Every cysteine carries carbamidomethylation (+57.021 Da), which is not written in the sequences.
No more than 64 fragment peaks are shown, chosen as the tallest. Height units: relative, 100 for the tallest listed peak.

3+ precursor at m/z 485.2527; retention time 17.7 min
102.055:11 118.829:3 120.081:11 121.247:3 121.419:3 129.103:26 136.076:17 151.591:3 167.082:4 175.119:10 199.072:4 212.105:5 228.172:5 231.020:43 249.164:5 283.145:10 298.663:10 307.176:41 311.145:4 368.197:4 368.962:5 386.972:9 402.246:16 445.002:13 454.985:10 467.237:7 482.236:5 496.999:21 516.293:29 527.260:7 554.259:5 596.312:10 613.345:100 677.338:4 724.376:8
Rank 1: VKFYSSEPNNLR (prob. 90%)
Mods: none
Molecular formula: C65H100N18O20
Monoisotopic mass: 1452.7361 Da
Precursor error: +0.1 ppm
From protein: Band 4.1-like protein 5 (EPB41L5, Q9HCM4)
Location: 120-131
Order not shown by the fragments: V1-K2, F3-E7, N10-L11
Assigned peaks:
102.055 11 Imm-E
118.829 3 ?
120.081 11 Imm-F
121.247 3 ?
121.419 3 ?
129.103 26 ?
136.076 17 Imm-Y
151.591 3 ?
167.082 4 ?
175.119 10 y1
199.072 4 ?
212.105 5 int(PN)
228.172 5 b2
231.020 43 ?
249.164 5 ?
283.145 10 ?
298.663 10 y5-NH3^2
307.176 41 y5^2
311.145 4 ?
368.197 4 ?
368.962 5 ?
386.972 9 ?
402.246 16 y3
445.002 13 ?
454.985 10 ?
467.237 7 ?
482.236 5 ?
496.999 21 ?
516.293 29 y4
527.260 7 ?
554.259 5 ?
596.312 10 y5-NH3
613.345 100 y5
677.338 4 ?
724.376 8 y6-H2O

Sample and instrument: The sample analysed here came from Homo sapiens. Recorded for this sample: strain: HepG2; material: cell lysate; extract: biotinylated RNA probe streptavidin pull-down; fraction: gel band 05. The protease used was trypsin. Which instrument? Orbitrap Fusion Lumos.